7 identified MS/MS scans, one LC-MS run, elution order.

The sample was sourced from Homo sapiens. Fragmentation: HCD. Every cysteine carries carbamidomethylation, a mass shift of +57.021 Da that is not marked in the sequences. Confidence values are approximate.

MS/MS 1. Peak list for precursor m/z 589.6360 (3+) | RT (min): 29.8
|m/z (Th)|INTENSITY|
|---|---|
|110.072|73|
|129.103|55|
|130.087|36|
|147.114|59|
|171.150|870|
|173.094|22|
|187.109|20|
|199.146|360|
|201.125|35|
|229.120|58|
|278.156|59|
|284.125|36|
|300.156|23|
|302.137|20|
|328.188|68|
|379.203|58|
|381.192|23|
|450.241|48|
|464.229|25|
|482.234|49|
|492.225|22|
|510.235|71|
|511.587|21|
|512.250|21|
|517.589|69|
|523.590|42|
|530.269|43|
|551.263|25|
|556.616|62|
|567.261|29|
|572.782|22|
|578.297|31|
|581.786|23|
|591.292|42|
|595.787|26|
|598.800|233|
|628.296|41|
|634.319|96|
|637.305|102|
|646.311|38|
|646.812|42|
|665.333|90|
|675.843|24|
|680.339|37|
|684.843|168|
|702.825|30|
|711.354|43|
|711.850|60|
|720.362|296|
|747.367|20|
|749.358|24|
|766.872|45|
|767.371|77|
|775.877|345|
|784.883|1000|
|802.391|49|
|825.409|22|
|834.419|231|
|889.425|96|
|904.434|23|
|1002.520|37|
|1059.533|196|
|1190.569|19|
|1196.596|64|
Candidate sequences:
#1 VVEATAHGLSHSQATMK (prob. 0.99)
Calculated monoisotopic mass: 1765.8781 Da | Explained intensity: 84% | Observed mass: 1765.886 Da | Stretches of unproven order: none
Ion assignments:
- 147.11: y1
- 278.16: y2
- 379.20: y3
- 450.24: y4
- 578.30: y5
- 665.33: y6
- 802.39: y7
- 889.43: y8
- 1002.52: y9
- 1059.53: y10
- 530.27: y10(2+)
- 1196.60: y11
- 598.80: y11(2+)
- 634.32: y12(2+)
- 684.84: y13(2+)
- 720.36: y14(2+)
- 784.88: y15(2+)
- 523.59: y15(3+)
- 834.42: y16(2+)
- 556.62: y16(3+)
- 199.15: b2
- 328.19: b3
- 129.10: y1-H2O
- 130.09: y1-NH3
- 675.84: y13-H2O(2+)
- 711.35: y14-H2O(2+)
- 711.85: y14-NH3(2+)
- 775.88: y15-H2O(2+)
- 825.41: y16-H2O(2+)
- 171.15: a2
- 173.09: internal AT
- 201.13: internal LS
- 229.12: internal VE
- 284.13: internal EAT-H2O
- 300.16: internal VEA
- 302.14: internal EAT
- 381.19: internal ATAH
- 110.07: imm(H)

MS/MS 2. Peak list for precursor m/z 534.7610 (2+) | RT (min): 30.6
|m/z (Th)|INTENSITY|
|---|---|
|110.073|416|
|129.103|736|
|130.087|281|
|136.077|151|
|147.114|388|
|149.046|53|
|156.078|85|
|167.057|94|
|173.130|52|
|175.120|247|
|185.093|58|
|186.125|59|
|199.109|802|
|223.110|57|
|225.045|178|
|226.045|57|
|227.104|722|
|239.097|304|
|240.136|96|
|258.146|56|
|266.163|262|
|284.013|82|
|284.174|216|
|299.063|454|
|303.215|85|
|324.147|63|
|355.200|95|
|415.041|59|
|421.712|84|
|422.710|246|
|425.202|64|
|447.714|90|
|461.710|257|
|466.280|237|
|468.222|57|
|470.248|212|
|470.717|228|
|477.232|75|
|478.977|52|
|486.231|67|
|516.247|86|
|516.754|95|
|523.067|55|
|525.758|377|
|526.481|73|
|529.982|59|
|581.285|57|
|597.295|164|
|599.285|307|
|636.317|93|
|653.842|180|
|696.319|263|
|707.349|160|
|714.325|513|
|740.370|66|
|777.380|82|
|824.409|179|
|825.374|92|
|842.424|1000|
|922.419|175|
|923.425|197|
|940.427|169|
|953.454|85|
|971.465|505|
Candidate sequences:
#1 PEKDEWHK (prob. 0.99)
Calculated monoisotopic mass: 1067.5036 Da | Explained intensity: 62% | Observed mass: 1067.507 Da | Stretches of unproven order: D4-W6
Ion assignments:
- 147.11: y1
- 284.17: y2
- 714.33: y5
- 842.42: y6
- 421.71: y6(2+)
- 971.47: y7
- 486.23: y7(2+)
- 227.10: b2
- 355.20: b3
- 922.42: b7
- 461.71: b7(2+)
- 129.10: y1-H2O
- 130.09: y1-NH3
- 266.16: y2-H2O
- 581.29: y4-H2O
- 696.32: y5-H2O
- 824.41: y6-H2O
- 953.45: y7-H2O
- 477.23: y7-H2O(2+)
- 199.11: a2
- 525.76: prec-H2O(2+)
- 240.14: internal EK-H2O
- 258.15: internal EK
- 324.15: internal WH
- 110.07: imm(H)
- 923.43: b7+i

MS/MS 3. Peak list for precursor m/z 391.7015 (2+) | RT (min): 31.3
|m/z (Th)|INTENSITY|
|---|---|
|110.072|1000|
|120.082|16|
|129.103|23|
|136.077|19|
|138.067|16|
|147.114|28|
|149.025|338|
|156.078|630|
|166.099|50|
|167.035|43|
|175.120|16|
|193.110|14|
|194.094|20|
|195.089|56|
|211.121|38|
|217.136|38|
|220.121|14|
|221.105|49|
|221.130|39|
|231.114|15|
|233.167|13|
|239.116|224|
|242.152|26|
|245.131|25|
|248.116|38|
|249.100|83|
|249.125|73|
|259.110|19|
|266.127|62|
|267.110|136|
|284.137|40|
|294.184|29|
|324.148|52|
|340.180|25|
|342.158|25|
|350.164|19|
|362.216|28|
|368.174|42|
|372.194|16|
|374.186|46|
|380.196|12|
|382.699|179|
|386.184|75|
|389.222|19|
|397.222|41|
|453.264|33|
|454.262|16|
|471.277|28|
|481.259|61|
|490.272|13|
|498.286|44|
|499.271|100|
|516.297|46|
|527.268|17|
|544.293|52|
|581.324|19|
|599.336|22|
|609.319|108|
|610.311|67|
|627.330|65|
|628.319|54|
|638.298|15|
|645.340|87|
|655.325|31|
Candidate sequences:
#1 HTFLQH (prob. 0.98)
Calculated monoisotopic mass: 781.3871 Da | Explained intensity: 71% | Observed mass: 781.388 Da | Stretches of unproven order: none
Ion assignments:
- 156.08: y1
- 284.14: y2
- 397.22: y3
- 544.29: y4
- 645.34: y5
- 239.12: b2
- 386.18: b3
- 499.27: b4
- 627.33: b5
- 138.07: y1-H2O
- 266.13: y2-H2O
- 267.11: y2-NH3
- 380.20: y3-NH3
- 527.27: y4-NH3
- 628.32: y5-NH3
- 221.11: b2-H2O
- 368.17: b3-H2O
- 481.26: b4-H2O
- 609.32: b5-H2O
- 211.12: a2
- 471.28: a4
- 599.34: a5
- 382.70: prec-H2O(2+)
- 221.13: internal TF-CO
- 231.11: internal TF-H2O
- 242.15: internal LQ
- 249.13: internal TF
- 389.22: internal FLQ
- 490.27: internal TFLQ
- 110.07: imm(H)
- 120.08: imm(F)

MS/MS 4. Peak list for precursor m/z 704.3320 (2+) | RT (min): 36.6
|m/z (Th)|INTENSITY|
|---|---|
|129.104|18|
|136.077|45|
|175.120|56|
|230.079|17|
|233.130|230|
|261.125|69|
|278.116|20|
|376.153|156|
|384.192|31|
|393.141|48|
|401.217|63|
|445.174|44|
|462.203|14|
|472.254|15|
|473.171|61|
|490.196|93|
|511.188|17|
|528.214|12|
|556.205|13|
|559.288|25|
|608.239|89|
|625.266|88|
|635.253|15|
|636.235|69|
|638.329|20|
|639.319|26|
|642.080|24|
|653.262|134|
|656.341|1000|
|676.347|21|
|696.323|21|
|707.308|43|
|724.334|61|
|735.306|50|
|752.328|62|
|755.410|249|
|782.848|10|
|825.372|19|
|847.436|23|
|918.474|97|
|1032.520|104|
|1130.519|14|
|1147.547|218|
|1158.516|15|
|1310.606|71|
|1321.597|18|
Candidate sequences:
#1 PYDNYVPSAPER (prob. 0.99)
Calculated monoisotopic mass: 1406.6466 Da | Explained intensity: 90% | Observed mass: 1406.649 Da | Stretches of unproven order: P10-E11
Ion assignments:
- 175.12: y1
- 401.22: y3
- 472.25: y4
- 559.29: y5
- 656.34: y6
- 755.41: y7
- 918.47: y8
- 1032.52: y9
- 1147.55: y10
- 1310.61: y11
- 261.13: b2
- 376.15: b3
- 490.20: b4
- 653.26: b5
- 752.33: b6
- 384.19: y3-NH3
- 638.33: y6-H2O
- 639.32: y6-NH3
- 1130.52: y10-NH3
- 473.17: b4-NH3
- 635.25: b5-H2O
- 636.24: b5-NH3
- 735.31: b6-NH3
- 233.13: a2
- 462.20: a4
- 625.27: a5
- 724.33: a6
- 230.08: internal DN
- 278.12: internal NY
- 393.14: internal YDN
- 556.21: internal YDNY
- 136.08: imm(Y)

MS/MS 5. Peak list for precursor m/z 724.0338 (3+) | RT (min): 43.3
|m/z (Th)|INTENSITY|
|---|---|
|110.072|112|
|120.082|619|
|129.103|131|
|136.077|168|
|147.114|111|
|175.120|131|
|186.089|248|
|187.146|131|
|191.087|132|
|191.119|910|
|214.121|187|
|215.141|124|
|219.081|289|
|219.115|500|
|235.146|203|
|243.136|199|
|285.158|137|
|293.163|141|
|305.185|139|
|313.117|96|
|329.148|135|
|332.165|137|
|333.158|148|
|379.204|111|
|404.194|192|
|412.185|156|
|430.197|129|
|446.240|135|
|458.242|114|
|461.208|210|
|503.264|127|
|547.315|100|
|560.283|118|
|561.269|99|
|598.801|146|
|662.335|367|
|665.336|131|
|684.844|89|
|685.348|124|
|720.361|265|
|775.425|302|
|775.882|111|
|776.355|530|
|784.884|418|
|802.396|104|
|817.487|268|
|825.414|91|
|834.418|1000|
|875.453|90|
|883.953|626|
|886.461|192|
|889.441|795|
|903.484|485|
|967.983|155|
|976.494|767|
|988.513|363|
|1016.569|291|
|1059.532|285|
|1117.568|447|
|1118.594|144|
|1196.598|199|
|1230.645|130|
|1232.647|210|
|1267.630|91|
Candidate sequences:
#1 AFGQVVEATAHGLSHSQATMK (prob. 0.99)
Calculated monoisotopic mass: 2169.0637 Da | Explained intensity: 49% | Observed mass: 2169.080 Da | Stretches of unproven order: A1-F2, G3-Q4, A8-T9, G12-S14, S16-A18, T19-M20
Ion assignments:
- 147.11: y1
- 379.20: y3
- 665.34: y6
- 802.40: y7
- 1059.53: y10
- 1196.60: y11
- 598.80: y11(2+)
- 1267.63: y12
- 720.36: y14(2+)
- 784.88: y15(2+)
- 834.42: y16(2+)
- 883.95: y17(2+)
- 976.49: y19(2+)
- 219.12: b2
- 404.19: b4
- 503.26: b5
- 129.10: y1-H2O
- 561.27: y5-NH3
- 775.88: y15-H2O(2+)
- 825.41: y16-H2O(2+)
- 967.98: y19-NH3(2+)
- 191.12: a2
- 186.09: internal GQ
- 285.16: internal GQV
- 333.16: internal FGQ
- 110.07: imm(H)
- 120.08: imm(F)

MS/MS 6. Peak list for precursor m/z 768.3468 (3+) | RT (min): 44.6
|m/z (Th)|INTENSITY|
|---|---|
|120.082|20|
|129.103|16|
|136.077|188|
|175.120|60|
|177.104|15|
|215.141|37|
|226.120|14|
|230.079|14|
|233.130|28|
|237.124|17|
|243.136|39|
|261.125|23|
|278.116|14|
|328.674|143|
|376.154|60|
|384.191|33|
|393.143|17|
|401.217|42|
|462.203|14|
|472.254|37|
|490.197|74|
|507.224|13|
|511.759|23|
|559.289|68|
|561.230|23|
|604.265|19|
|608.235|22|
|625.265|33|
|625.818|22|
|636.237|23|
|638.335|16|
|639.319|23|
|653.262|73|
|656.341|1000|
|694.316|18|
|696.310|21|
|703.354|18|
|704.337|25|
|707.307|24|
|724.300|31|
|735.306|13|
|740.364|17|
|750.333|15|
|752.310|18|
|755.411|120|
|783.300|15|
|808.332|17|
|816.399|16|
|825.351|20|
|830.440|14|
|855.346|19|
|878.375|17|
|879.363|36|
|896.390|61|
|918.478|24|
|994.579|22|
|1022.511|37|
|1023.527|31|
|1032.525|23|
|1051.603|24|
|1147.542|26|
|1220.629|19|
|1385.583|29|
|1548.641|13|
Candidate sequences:
#1 IESSNYMAPYDNYVPSAPER (prob. 0.99)
Calculated monoisotopic mass: 2302.0212 Da | Explained intensity: 79% | Observed mass: 2302.019 Da | Stretches of unproven order: I1-E2, S3-Y6, P9-Y10, P18-E19
Ion assignments:
- 175.12: y1
- 401.22: y3
- 472.25: y4
- 559.29: y5
- 656.34: y6
- 328.67: y6(2+)
- 755.41: y7
- 918.48: y8
- 1032.53: y9
- 1147.54: y10
- 704.34: y12(2+)
- 243.14: b2
- 694.32: b6
- 825.35: b7
- 896.39: b8
- 1385.58: b12
- 1548.64: b13
- 384.19: y3-NH3
- 638.34: y6-H2O
- 639.32: y6-NH3
- 808.33: b7-NH3
- 878.38: b8-H2O
- 879.36: b8-NH3
- 215.14: a2
- 230.08: internal DN
- 233.13: internal PY-CO
- 261.13: internal PY
- 278.12: internal NY
- 376.15: internal PYD
- 393.14: internal YDN
- 490.20: internal PYDN
- 653.26: internal PYDNY
- 136.08: imm(Y)

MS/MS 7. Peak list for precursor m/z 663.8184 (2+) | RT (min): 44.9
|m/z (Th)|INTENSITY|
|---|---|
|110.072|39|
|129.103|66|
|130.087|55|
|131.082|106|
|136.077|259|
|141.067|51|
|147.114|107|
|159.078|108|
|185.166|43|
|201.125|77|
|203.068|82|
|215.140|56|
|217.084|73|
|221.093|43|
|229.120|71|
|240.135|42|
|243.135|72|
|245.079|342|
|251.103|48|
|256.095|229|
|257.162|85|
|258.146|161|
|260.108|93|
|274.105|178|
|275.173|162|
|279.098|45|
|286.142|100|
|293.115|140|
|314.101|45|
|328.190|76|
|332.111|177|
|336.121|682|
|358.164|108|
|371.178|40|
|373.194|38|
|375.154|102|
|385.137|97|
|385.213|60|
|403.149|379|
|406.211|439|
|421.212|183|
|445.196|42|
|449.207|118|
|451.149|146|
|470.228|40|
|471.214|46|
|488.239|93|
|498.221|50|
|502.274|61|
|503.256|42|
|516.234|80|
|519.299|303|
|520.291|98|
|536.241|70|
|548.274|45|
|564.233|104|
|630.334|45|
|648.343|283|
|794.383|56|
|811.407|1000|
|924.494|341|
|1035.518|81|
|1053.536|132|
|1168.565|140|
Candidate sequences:
#1 ASDEIYEIMQK (prob. 0.99)
Calculated monoisotopic mass: 1325.6173 Da | Explained intensity: 74% | Observed mass: 1325.622 Da | Stretches of unproven order: A1-S2
Ion assignments:
- 147.11: y1
- 275.17: y2
- 406.21: y3
- 519.30: y4
- 648.34: y5
- 811.41: y6
- 924.49: y7
- 1053.54: y8
- 1168.57: y9
- 159.08: b2
- 274.11: b3
- 403.15: b4
- 516.23: b5
- 129.10: y1-H2O
- 130.09: y1-NH3
- 257.16: y2-H2O
- 258.15: y2-NH3
- 502.27: y4-NH3
- 630.33: y5-H2O
- 794.38: y6-NH3
- 1035.52: y8-H2O
- 141.07: b2-H2O
- 256.10: b3-H2O
- 385.14: b4-H2O
- 498.22: b5-H2O
- 131.08: a2
- 375.15: a4
- 488.24: a5
- 203.07: internal SD
- 215.14: internal EI-CO
- 217.08: internal DE-CO
- 243.14: internal EI
- 245.08: internal DE
- 260.11: internal MQ
- 293.12: internal YE
- 314.10: internal SDE-H2O
- 332.11: internal SDE
- 358.16: internal DEI
- 373.19: internal IMQ
- 445.20: internal SDEI
- 136.08: imm(Y)